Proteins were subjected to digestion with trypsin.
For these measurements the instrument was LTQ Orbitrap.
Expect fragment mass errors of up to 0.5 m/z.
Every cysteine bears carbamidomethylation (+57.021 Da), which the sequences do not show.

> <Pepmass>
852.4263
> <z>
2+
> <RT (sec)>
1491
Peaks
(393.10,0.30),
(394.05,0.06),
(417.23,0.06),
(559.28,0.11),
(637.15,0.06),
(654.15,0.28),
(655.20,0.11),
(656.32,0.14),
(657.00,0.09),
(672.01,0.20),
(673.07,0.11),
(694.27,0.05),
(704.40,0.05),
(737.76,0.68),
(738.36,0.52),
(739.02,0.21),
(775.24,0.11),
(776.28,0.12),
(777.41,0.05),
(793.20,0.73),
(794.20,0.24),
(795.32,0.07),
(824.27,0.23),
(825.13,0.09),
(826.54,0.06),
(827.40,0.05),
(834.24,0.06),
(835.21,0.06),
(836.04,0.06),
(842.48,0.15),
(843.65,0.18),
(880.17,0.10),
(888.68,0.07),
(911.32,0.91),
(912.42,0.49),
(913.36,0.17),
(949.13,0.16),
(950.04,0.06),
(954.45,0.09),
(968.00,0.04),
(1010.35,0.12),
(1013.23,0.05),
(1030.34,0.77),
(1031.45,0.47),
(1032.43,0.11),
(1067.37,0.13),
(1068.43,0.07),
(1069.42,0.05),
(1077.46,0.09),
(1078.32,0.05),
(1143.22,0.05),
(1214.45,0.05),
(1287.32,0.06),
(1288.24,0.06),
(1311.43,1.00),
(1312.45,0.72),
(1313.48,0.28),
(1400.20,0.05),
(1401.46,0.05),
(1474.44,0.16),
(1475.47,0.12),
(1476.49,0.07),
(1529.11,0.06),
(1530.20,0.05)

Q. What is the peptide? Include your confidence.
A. TQYPFGVSPYFIER
How sure: firm, 99%
Next best: -

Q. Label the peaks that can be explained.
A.
- b3, 393.10
- b3 isotope, 394.05
- y3, 417.23
- b5, 637.15
- y11^2+, 656.32
- b6, 694.27
- y12^2+, 737.76
- b7-18, 775.24
- b7-17, 776.28
- b7-17 isotope, 777.41
- b7, 793.20
- b7 isotope, 794.20
- y6, 824.27
- y6 isotope, 825.13
- b8, 880.17
- y7, 911.32
- y7 isotope, 912.42
- y8, 1010.35
- y9, 1067.37
- y9 isotope, 1068.43
- y10, 1214.45
- b11, 1287.32
- b11 isotope, 1288.24
- y11, 1311.43
- y11 isotope, 1312.45
- y12, 1474.44
- y12 isotope, 1475.47

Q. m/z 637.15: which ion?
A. Ion b5 is the peak at m/z 637.15: the first 5 residues (TQYPF), charge 1+.

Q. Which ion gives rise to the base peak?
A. The peak at m/z 1311.43 comes from y11, that is, the last 11 residues (PFGVSPYFIER), charge 1+.

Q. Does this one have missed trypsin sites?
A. It has none.

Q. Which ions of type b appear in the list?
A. b3, b5, b6, b7, b8 and b11.